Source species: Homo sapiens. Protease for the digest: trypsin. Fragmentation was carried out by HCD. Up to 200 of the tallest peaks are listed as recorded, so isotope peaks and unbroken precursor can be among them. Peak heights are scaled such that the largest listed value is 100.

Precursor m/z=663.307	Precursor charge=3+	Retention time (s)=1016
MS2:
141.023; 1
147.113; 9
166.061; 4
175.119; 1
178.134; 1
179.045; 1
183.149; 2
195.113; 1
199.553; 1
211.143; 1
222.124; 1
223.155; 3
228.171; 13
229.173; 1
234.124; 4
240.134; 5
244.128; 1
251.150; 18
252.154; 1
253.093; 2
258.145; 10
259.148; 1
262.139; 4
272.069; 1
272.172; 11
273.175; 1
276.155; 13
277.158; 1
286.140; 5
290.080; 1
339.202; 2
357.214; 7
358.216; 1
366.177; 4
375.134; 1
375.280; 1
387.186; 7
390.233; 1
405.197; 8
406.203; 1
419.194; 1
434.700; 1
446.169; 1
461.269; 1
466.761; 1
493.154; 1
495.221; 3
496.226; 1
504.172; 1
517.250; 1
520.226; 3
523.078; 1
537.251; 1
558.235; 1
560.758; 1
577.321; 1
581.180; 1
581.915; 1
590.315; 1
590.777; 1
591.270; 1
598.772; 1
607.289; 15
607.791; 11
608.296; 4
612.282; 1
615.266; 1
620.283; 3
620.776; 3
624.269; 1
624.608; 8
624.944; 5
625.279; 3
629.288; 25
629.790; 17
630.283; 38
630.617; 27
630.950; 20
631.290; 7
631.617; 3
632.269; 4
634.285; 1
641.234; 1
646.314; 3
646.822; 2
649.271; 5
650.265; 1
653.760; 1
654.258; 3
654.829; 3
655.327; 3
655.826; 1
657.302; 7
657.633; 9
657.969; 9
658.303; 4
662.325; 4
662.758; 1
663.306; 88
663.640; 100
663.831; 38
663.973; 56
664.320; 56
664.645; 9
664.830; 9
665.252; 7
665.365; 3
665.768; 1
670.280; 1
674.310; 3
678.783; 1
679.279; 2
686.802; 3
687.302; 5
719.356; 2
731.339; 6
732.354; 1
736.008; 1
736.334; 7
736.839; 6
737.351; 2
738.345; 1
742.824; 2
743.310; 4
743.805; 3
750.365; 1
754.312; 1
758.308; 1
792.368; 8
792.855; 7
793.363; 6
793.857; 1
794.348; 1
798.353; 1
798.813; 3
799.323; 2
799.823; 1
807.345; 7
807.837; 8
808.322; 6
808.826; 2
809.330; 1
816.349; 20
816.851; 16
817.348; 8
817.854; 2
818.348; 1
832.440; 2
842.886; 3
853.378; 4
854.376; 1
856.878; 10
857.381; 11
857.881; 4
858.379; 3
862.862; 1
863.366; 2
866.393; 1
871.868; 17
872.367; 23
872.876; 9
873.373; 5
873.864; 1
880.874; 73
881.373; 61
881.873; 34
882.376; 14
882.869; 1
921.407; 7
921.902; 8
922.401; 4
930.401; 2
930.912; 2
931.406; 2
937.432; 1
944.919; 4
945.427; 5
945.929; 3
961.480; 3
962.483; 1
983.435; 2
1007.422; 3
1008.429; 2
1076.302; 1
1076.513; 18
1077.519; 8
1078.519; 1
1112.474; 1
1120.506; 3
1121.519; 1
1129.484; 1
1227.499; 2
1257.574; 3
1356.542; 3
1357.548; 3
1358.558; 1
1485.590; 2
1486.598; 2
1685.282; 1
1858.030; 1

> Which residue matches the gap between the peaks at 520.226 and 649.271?
The match is glutamate (E): gap 129.045, residue mass 129.043.

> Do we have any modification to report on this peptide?
Yes, report carbamidomethylation on C4.

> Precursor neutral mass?
1986.899 Da, the result of (m/z minus 1.00728) times 3.

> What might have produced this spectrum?
VKEC[Carbamidomethyl]VDHLSRDEDEEK (confidence 0.99)

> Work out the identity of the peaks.
147.11,y1
211.14,b2-NH3
223.16,int. HL-CO
228.17,b2
229.17,b2 iso1
251.15,int. HL
252.15,int. HL iso1
253.09,int. DH
258.15,y2-H2O
259.15,y2-H2O iso1
272.07,int. EC[Carbamidomethyl]-H2O
276.16,y2
277.16,y2 iso1
290.08,int. EC[Carbamidomethyl]
339.20,b3-H2O
357.21,b3
358.22,b3 iso1
366.18,b6++
375.13,int. C[Carbamidomethyl]VD
387.19,y3-H2O
405.20,y3
406.20,y3 iso1
434.70,b7++
495.22,y8-H2O++
504.17,int. EC[Carbamidomethyl]VD
517.25,b4
520.23,y4
560.76,y9++
620.28,y10-H2O++
620.78,y10-NH3++
629.29,y10++
629.79,y10++ iso1
630.28,y15+++
630.62,y15+++ iso1
630.95,y15+++ iso2
631.29,y15+++ iso3
649.27,y5
657.30,prec-H2O+++
657.63,prec-H2O+++ iso1
657.97,prec-H2O+++ iso2
658.30,prec-H2O+++ iso3
663.31,prec+++
663.64,prec+++ iso1
663.97,prec+++ iso2
686.80,y11++
687.30,y11++ iso1
731.34,b6
736.33,y12++
736.84,y12++ iso1
792.37,b13++
807.35,y13-H2O++
807.84,y13-NH3++
816.35,y13++
816.85,y13++ iso1
817.35,y13++ iso2
817.85,y13++ iso3
856.88,b14++
857.38,b14++ iso1
857.88,b14++ iso2
858.38,b14++ iso3
871.87,y14-H2O++
872.37,y14-NH3++
872.88,y14-NH3++ iso1
873.37,y14-NH3++ iso2
880.87,y14++
881.37,y14++ iso1
881.87,y14++ iso2
882.38,y14++ iso3
921.41,b15++
921.90,b15++ iso1
922.40,b15++ iso2
944.92,y15++
945.43,y15++ iso1
945.93,y15++ iso2
1007.42,y8
1008.43,y8 iso1
1120.51,y9
1121.52,y9 iso1
1257.57,y10